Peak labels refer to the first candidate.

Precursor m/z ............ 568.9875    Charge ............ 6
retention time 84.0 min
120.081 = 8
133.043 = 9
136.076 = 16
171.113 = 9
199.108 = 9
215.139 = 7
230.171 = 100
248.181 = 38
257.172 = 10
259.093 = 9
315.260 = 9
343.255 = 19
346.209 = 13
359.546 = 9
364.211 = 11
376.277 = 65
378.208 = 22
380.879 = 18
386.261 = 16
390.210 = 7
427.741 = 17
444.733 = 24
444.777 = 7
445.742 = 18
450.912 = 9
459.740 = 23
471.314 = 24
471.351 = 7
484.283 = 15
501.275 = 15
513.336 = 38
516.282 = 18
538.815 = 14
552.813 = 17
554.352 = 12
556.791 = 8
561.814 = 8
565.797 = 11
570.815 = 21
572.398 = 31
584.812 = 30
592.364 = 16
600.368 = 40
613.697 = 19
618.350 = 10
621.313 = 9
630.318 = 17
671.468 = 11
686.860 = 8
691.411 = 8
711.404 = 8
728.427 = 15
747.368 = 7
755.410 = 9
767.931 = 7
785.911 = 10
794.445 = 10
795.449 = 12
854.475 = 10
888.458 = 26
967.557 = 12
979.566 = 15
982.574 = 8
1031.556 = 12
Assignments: 376.277 y1, 513.336 y2, 257.172 y2^2, 600.368 y3, 728.427 y4, 888.458 y5, 444.733 y5^2, 501.275 y6^2, 565.797 y7^2, 630.318 y8^2, 686.860 y9^2, 785.911 y11^2, 343.255 b1, 471.314 b3, 618.350 b4, 755.410 b5, 378.208 b5^2, 459.740 b6^2, 1031.556 b7, 516.282 b7^2, 584.812 b8^2, 390.210 b8^3, 613.697 b12^3, 711.404 y4-17, 556.791 y7-18^2, 621.313 y8-18^2, 554.352 b4-64, 691.411 b5-64, 854.475 b6-64, 967.557 b7-64, 315.260 a1, 171.113 PT-28 internal, 199.108 PT internal, 215.139 TL internal, 259.093 EE internal, 471.351 LK(+229.16) internal, 572.398 TLK(+229.16) internal, 671.468 VTLK(+229.16) internal, 133.043 imm. C(cam), 136.076 imm. Y, 230.171 whole tag
Rank 1: (+229.16)-LAGM(+15.99)HYLHVTLK(+229.16)PTIEEIC(+57.02)QSHK(+229.16)
Match confidence: confident, 99%
Modifications: a TMT 6/10/11-plex tag on the N-terminus, oxidation on M4, a TMT 6/10/11-plex tag on K12, carbamidomethylation on C19 and a TMT 6/10/11-plex tag on K23
Calculated mass: 3407.8666 Da
Precursor mass error: +4.3 ppm
Matched intensity: 71%
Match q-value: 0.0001
Species: Mus musculus
Precursor neutral mass: 3407.881 Da
Order not shown by the fragments: A2-G3, V9-K12, P13-T14

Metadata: Organism of origin: Mus musculus. Sample details: material: spinal cord, Triton X-100 insoluble fraction; extract: 0.5% Triton X-100 insoluble fraction. Digestion enzyme: trypsin. Spectra were acquired on Orbitrap Fusion Lumos.